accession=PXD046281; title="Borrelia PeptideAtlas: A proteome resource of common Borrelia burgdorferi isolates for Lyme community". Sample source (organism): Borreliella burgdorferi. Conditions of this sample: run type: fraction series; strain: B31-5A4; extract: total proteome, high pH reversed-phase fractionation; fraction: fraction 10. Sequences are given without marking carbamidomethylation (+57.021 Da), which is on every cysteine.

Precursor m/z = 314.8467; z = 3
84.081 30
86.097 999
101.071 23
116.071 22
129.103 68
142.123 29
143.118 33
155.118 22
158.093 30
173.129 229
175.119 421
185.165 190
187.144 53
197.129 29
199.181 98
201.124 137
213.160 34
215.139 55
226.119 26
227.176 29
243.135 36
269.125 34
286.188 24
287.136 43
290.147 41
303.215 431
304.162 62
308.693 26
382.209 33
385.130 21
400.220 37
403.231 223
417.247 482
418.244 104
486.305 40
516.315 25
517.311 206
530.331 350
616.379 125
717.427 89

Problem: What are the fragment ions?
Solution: 86.10 [L/I immonium]; 101.07 [Q immonium]; 158.09 [y1-NH3]; 175.12 [y1]; 199.18 [int(LL-CO)]; 215.14 [int(LE-CO)]; 227.18 [int(LL)]; 243.14 [int(LE)]; 287.14 [y2-NH3]; 304.16 [y2]; 400.22 [y3-NH3]; 417.25 [y3]; 418.24 [y3 iso1]; 530.33 [y4]

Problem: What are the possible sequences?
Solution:
  [Acetyl]-EIQLLER, firm, 99%

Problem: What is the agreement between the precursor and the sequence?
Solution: The deviation from the calculated m/z of 314.8467 is +0.1 ppm.